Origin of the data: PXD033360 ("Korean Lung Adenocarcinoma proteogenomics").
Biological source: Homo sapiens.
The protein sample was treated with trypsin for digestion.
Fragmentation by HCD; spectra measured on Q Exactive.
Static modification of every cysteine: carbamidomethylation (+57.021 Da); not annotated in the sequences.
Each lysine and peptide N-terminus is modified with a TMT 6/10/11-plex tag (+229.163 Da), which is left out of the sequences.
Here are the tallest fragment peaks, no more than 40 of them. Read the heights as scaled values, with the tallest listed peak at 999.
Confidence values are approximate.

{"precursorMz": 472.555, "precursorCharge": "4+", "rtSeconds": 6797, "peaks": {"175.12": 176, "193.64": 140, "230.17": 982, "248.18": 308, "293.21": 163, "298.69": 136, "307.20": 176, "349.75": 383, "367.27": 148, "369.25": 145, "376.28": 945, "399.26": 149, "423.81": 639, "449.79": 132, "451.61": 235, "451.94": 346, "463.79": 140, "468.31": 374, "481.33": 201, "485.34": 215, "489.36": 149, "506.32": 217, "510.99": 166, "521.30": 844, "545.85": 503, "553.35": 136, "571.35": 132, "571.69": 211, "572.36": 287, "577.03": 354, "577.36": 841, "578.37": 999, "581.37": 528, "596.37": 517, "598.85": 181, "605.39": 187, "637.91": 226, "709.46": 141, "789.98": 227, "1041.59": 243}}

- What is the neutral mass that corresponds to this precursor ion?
  1886.191 Da, the result of (m/z minus 1.00728) times 4.

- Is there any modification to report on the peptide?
  No.

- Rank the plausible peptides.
  RVQLAEDLKK - high, 99%

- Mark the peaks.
  b1^2 193.64 | intact tag 230.17 | b3-NH3^2 298.69 | b3^2 307.20 | y2^2 367.27 | y1 376.28 | b5^2 399.26 | y3^2 423.81 | b6^2 463.79 | b2-NH3 468.31 | y4^2 481.33 | b2 485.34 | b7^2 521.30 | y5^2 545.85 | y6-H2O^2 572.36 | y6^2 581.37 | b3-NH3 596.37 | y7^2 637.91 | b4-NH3 709.46 | b7 1041.59

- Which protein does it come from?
  Dynamin-like GTPase OPA1, mitochondrial (OPA1, O60313), residues 932 to 941.

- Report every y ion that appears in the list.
  y1, y2, y3, y4, y5, y6 and y7.